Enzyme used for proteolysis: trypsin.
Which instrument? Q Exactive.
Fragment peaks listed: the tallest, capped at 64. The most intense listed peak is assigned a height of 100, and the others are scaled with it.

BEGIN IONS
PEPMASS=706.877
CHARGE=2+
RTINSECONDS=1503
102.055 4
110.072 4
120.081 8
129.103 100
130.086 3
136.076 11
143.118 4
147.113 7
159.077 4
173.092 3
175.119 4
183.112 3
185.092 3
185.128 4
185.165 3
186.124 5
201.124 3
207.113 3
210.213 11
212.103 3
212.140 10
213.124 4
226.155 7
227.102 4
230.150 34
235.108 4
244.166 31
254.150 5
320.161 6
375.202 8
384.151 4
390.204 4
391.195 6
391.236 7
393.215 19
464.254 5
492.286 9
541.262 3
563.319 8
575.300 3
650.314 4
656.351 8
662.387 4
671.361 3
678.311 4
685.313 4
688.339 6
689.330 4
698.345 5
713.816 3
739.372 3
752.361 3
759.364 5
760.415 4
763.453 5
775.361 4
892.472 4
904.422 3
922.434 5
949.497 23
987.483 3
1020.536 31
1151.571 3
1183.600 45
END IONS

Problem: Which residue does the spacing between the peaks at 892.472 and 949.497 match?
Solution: It works out to 57.025, which fits glycine (G) (residue mass 57.021).

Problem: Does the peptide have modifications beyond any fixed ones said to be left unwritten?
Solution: Negative.

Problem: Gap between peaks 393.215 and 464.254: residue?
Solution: Gap of 71.039 observed, consistent with residue mass 71.037 for alanine (A).

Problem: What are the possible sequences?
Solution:
* TKYAGETVATFPK [very strong]

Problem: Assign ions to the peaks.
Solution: {"147.113": "y1 +K", "244.166": "y2 +P", "391.236": "y3 +F", "492.286": "y4 +T", "563.319": "y5 +A", "662.387": "y6 +V", "892.472": "y8 +ET", "949.497": "y9 +G", "1020.536": "y10 +A", "1183.600": "y11 +Y", "656.351": "y12++ +K", "230.150": "b2 +TK", "393.215": "b3 +Y", "464.254": "b4 +A", "650.314": "b6 +GE", "129.103": "y1-H2O", "130.086": "y1-NH3", "226.155": "y2-H2O", "212.140": "b2-H2O", "213.124": "b2-NH3", "375.202": "b3-H2O", "1151.571": "b11-H2O", "173.092": "int AT", "183.112": "int TV-H2O", "201.124": "int TV", "207.113": "int YA-CO", "235.108": "int YA", "320.161": "int ATF", "102.055": "imm. E", "120.081": "imm. F", "136.076": "imm. Y"}

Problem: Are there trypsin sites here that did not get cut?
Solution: Yes, 1: after K2.

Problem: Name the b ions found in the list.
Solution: b2, b3, b4 and b6.

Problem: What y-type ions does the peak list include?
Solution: y1, y2, y3, y4, y5, y6, y8, y9, y10, y11 and y12.

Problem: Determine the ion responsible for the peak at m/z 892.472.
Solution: Peak at m/z 892.472, assigned y8: the last 8 residues (ETVATFPK), charge 1+.